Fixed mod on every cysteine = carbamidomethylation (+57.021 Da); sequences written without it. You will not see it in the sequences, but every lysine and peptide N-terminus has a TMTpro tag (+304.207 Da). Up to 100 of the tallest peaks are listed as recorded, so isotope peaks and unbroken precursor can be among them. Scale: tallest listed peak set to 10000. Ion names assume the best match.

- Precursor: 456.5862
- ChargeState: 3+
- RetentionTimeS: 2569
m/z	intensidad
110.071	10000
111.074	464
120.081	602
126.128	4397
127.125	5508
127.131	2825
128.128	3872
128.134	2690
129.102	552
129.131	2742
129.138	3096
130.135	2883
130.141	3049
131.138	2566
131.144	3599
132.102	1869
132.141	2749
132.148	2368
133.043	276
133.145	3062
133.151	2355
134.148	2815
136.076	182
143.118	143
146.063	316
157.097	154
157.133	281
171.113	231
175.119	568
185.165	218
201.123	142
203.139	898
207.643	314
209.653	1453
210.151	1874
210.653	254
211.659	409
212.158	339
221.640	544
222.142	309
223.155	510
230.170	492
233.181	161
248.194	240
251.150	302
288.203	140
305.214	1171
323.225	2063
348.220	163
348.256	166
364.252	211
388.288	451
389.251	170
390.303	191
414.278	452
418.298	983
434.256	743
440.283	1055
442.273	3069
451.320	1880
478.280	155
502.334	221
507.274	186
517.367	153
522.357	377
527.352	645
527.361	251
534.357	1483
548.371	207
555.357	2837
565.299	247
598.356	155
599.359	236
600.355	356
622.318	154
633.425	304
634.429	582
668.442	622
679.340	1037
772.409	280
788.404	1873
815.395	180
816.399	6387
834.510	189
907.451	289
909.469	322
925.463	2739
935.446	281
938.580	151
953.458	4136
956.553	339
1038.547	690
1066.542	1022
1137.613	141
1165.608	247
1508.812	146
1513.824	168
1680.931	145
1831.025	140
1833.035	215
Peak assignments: 203.139 y2, 434.256 b1, 565.299 b2, 622.318 b3, 679.340 b4, 816.399 b5, 953.458 b6, 1066.542 b7, 1165.608 b8, 935.446 b6-H2O, 788.404 a5, 925.463 a6, 1038.547 a7, 1137.613 a8, 110.071 Imm-H, 305.214 cleaved tag, 126.128 tag reporter, 127.125 tag reporter, 127.131 tag reporter, 128.128 tag reporter, 128.134 tag reporter, 129.131 tag reporter, 129.138 tag reporter, 130.135 tag reporter, 130.141 tag reporter, 131.138 tag reporter, 131.144 tag reporter, 132.141 tag reporter, 132.148 tag reporter, 133.145 tag reporter, 133.151 tag reporter, 134.148 tag reporter, 111.074 Imm-H+i
Top hit: EMGGHHIVAL 99%
Modified residues: only the fixed ones | Calculated mass: 1366.7352 Da | Precursor mass error: +1.1 ppm | Intensity explained: 70% | Cleavages seen: 8 of 9 | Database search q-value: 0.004 | Neutral mass: 1366.737 Da | Residues the ladder does not order: A9-L10

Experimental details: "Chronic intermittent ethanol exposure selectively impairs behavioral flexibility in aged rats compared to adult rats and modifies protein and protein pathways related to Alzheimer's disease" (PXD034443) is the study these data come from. Taxon: Rattus norvegicus. Experimental condition: material: hippocampus; time: young adult (8 weeks old at start); tmt mix: ethanol gavage and water gavage rats; fraction: 21. The peptides result from digestion with trypsin. Instrument: Q Exactive HF.